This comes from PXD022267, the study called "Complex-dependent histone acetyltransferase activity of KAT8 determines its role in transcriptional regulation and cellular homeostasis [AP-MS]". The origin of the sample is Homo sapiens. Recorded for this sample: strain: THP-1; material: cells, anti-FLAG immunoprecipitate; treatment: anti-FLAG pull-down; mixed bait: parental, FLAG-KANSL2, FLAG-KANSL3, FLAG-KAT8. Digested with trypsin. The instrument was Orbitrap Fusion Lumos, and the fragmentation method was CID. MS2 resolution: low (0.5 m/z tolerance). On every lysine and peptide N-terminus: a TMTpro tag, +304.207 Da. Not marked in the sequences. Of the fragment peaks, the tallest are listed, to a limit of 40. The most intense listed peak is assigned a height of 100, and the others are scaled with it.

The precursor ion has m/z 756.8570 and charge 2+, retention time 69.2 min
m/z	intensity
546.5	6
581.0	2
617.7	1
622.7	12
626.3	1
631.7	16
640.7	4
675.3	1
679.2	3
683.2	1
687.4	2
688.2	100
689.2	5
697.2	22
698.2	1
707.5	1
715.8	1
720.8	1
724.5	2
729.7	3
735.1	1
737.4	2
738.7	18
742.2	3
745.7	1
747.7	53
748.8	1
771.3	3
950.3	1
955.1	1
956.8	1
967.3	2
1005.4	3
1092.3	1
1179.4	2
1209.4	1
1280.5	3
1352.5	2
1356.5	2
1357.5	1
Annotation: y7 (742.2), p-18^2 (747.7), b4 (771.3), b6 (1005.4), b8 (1179.4), b9 (1280.5)
Sequence: DSTYSM[+15.9949]SSTLT - 0.75